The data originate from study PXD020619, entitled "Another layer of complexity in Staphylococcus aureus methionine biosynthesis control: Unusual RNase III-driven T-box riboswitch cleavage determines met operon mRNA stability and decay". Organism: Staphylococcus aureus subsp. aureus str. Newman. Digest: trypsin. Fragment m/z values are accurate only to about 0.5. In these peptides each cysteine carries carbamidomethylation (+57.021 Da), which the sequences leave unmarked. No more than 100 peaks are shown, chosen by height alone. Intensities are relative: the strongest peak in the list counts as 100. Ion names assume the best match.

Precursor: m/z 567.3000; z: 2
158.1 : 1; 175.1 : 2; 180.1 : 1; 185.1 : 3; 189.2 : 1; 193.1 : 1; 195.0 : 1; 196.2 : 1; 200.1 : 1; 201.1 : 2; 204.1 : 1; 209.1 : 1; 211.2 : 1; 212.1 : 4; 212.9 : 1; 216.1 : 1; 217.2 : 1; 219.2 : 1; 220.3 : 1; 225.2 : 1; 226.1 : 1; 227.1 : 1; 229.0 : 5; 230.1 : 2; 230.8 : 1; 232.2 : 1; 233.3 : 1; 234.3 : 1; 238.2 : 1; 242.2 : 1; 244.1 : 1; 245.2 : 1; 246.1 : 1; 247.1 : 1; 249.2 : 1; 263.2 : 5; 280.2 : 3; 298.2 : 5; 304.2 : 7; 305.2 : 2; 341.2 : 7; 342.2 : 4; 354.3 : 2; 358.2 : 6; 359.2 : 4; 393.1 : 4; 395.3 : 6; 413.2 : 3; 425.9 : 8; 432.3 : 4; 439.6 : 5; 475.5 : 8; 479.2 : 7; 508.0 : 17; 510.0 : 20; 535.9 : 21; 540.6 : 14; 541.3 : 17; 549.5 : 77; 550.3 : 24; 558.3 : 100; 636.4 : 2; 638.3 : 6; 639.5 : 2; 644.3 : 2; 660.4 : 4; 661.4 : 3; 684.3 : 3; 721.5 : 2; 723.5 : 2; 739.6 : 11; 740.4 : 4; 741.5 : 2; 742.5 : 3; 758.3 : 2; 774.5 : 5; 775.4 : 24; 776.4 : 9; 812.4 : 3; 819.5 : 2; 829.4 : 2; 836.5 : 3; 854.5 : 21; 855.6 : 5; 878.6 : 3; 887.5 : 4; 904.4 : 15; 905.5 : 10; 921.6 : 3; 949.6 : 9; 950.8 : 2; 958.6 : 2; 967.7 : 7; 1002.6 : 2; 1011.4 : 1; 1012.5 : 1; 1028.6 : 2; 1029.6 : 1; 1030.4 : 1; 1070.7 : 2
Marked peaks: y1 +R(+10.01) = 185.1; y6 = 638.3; y7 +T = 739.6; y8 +D = 854.5; b2 +IR(+10.01) = 280.2; b3 +D = 395.3; b8 = 878.6; b9 +A = 949.6; b9^2+ = 475.5; y7-H2O = 721.5; y8-H2O = 836.5; y9-H2O = 1002.6; b2-NH3 = 263.2; b5-H2O = 549.5; precursor-H2O^2+ = 558.3; y7 iso1 = 740.4; y8 iso1 = 855.6
Sequence: IR(+10.01)DTASSHAR(+10.01) (confidence 99%)
Chemical formula: C32[13C]12H76N10[15N]8O16
Intensity explained: 44%
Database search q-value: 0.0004
Protein: ATP-dependent 6-phosphofructokinase (pfkA, A6QHN3)